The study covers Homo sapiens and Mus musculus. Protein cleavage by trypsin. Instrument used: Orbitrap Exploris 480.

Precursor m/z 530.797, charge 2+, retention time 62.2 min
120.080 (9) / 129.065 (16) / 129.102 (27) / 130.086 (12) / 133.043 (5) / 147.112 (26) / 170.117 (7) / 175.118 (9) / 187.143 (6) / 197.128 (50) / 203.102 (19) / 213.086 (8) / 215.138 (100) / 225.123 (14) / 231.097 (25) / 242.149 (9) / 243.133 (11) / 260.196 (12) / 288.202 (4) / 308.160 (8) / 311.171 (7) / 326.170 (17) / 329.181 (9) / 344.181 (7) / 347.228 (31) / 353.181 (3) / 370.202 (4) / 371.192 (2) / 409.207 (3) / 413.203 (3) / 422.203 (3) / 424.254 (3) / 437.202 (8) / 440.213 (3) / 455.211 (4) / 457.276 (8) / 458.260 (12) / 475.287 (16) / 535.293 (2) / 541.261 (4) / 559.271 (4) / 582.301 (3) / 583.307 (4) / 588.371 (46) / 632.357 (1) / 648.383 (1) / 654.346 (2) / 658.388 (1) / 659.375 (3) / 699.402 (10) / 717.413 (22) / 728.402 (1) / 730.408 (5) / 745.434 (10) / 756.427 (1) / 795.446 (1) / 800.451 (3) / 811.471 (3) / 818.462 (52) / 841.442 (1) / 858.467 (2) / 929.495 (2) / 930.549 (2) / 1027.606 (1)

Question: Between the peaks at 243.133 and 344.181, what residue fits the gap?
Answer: The gap amounts to 101.048; the matching residue is threonine (T) at residue mass 101.048.

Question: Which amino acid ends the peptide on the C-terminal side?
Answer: Residue: lysine (K).

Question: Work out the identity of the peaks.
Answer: 147.112 y1, 260.196 y2, 347.228 y3, 475.287 y4, 588.371 y5, 717.413 y6, 818.462 y7, 243.133 b2, 344.181 b3, 129.102 y1-H2O, 130.086 y1-NH3, 457.276 y4-H2O, 458.260 y4-NH3, 699.402 y6-H2O, 800.451 y7-H2O, 225.123 b2-H2O, 326.170 b3-H2O, 455.211 b4-H2O, 215.138 a2, 203.102 internal-TE-CO, 213.086 internal-TE-H2O, 231.097 internal-TE, 242.149 internal-LQ, 311.171 internal-LQS-H2O, 329.181 internal-LQS, 353.181 internal-ELQ-H2O, 371.192 internal-ELQ

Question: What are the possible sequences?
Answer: EITELQSLK, probability 99%

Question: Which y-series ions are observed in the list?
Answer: y1, y2, y3, y4, y5, y6 and y7.